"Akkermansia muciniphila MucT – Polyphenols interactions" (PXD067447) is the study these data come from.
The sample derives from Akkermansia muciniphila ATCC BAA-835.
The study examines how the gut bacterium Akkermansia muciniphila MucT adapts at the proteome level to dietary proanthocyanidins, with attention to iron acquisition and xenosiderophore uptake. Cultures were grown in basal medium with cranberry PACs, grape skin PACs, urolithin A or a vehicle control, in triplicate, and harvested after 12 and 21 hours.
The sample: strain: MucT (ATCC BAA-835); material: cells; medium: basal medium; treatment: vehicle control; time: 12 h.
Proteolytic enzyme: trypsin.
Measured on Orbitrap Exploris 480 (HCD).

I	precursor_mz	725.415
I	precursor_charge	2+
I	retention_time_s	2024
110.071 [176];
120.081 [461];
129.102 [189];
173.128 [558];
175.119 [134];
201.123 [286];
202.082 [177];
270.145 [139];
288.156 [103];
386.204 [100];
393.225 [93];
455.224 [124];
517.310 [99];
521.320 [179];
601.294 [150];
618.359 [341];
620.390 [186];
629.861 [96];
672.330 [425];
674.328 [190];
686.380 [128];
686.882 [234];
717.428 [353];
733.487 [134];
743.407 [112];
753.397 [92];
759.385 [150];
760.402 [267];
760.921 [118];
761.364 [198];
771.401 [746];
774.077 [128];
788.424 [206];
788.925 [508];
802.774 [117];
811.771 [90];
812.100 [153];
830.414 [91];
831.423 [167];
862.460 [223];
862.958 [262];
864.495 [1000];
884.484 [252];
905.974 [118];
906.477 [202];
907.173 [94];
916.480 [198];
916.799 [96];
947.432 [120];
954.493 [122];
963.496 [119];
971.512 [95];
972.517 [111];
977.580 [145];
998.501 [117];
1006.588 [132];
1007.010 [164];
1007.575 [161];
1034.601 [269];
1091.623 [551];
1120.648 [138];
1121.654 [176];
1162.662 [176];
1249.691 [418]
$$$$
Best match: SISAGGIFVTSAIAR
Estimated probability: 90%
Modifications: none
Molecular formula: C64H108N18O20
Intensity explained: 38%
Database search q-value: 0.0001
From protein: Cell division protein FtsA (Amuc_1101, B2UR42)
Location: 186-200
Observed mass: 1448.815 Da
Matched peaks: 120.081 Imm-F, 173.128 a2, 175.119 y1, 201.123 b2, 270.145 b3-H2O, 288.156 b3, 455.224 b6-H2O, 517.310 y5, 618.359 y6, 717.428 y7, 864.495 y8, 977.580 y9, 1034.601 y10, 1091.623 y11, 1162.662 y12, 1249.691 y13